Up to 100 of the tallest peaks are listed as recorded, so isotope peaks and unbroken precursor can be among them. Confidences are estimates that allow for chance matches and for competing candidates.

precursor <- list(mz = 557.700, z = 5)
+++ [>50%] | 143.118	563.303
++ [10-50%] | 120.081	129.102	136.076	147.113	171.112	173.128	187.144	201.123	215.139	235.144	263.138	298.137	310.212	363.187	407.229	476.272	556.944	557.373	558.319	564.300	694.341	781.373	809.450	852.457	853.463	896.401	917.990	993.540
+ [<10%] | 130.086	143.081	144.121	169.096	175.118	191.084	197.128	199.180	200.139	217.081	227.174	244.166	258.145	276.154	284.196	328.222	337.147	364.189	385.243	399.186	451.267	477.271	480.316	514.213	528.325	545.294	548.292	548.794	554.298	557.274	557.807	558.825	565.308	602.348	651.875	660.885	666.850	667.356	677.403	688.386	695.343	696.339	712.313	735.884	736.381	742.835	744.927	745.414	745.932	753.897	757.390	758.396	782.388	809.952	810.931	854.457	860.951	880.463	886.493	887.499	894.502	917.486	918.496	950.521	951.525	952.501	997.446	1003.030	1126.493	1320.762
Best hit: AVLTILLAHKQSSQPAETDSMSLSEK
P(correct): 90%
Close rivals: -
PTMs: none
Explained intensity: 53%
Source protein: Zinc finger C3HC-type protein 1 (ZC3HC1, Q86WB0)
Residues: 460-485
Protein's organism: Homo sapiens
Precursor neutral mass: 2783.464 Da
Order not fixed by the main ion series: A1-V2, I5-Q14, P15-A16
Annotation: 129.102 [y1-H2O], 130.086 [y1-NH3], 143.118 [a2], 144.121 [a2 isotope], 147.113 [y1], 169.096 [int PA], 171.112 [b2], 173.128 [int SL-CO], 187.144 [int LT-CO], 197.128 [int LT-H2O], 199.180 [int IL-CO], 201.123 [int SL], 215.139 [int LT], 217.081 [int TD], 227.174 [int IL], 258.145 [y2-H2O], 276.154 [y2], 284.196 [b3], 298.137 [int PAE], 310.212 [int LTI-H2O], 328.222 [int LTI], 363.187 [y3], 364.189 [y3 isotope], 385.243 [b4], 399.186 [int PAET], 476.272 [y4], 477.271 [y4 isotope], 480.316 [b5-H2O], 514.213 [int PAETD], 545.294 [y5-H2O], 563.303 [y5], 694.341 [y6], 695.343 [y6 isotope], 745.932 [b14²⁺], 781.373 [y7], 894.502 [b17²⁺], 896.401 [y8], 993.540 [b19-H2O²⁺], 997.446 [y9], 1126.493 [y10]

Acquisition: Sample species: Homo sapiens. For digestion, trypsin was used. Fragmentation: HCD.